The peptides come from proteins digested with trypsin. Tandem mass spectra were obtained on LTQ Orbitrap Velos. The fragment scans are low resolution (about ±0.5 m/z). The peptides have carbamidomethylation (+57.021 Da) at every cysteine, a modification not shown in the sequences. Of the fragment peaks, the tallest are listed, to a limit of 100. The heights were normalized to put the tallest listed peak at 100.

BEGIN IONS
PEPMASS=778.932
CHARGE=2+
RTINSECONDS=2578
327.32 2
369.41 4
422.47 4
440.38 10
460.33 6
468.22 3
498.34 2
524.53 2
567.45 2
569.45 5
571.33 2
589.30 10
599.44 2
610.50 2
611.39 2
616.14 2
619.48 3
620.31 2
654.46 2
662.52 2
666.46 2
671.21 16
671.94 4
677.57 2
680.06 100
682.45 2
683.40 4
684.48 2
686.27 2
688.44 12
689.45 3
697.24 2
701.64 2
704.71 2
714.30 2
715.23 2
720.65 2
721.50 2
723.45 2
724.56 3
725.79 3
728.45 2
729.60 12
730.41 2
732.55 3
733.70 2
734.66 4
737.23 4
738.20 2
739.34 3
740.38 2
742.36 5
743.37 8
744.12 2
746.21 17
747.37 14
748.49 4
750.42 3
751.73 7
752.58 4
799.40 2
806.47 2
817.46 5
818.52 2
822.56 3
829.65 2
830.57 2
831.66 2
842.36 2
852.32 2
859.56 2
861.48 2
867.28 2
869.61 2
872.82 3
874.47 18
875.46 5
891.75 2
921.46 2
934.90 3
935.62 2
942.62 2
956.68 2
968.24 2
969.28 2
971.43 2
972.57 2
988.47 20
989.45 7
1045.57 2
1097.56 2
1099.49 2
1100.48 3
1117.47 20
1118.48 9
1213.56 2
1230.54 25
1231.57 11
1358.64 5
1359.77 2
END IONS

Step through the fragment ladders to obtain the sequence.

The precursor's neutral mass is 1555.849 Da, given m/z 778.932 and charge 2+.

Beginning at water plus a proton (19.018), read the y ions from the C-terminus:
y 460.33: +441.31 = an unassigned stretch
y 589.30: +128.97 = E
y 688.44: +99.14 = V
y 817.46: +129.02 = E
y 874.47: +57.01 = G
y 988.47: +114.00 = N
y 1117.47: +129.00 = E
y 1230.54: +113.07 = L/I
y 1358.64: +128.10 = K/Q
From the last y ion up to MH+: 198.22 = a gap consistent with P + T, or V + V

Reading from the N-terminal end, the b series starts at a proton (1.007):
b 440.38: +439.37 = an unassigned stretch
b 569.45: +129.07 = E
b 683.40: +113.95 = N

From these steps alone: (198.22 Da)(K/Q)LENGEVE(441.31 Da). L = Leu or Ile.

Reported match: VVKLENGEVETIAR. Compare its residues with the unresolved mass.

198.22 Da is VV, whose residues add up to 198.137.
441.31 Da is TIAR, whose residues add up to 441.270.
Calculated mass 1555.857 Da; observed 1555.849 Da.

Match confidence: near certain
Matched peaks: y4 460.33, y5 +E 589.30, y6 +V 688.44, y7 +E 817.46, y8 +G 874.47, y9 +N 988.47, y10 +E 1117.47, y11 +L 1230.54, y12 +K 1358.64, y12(2+) 680.06, y13(2+) +V 729.60, b4 440.38, b5 +E 569.45, b6 +N 683.40, y10-H2O 1099.49, y10-NH3 1100.48, b6+i 684.48, y6+i 689.45, y7+i 818.52, y8+i 875.46, y9+i 989.45, y10+i 1118.48, y11+i 1231.57, y12+i 1359.77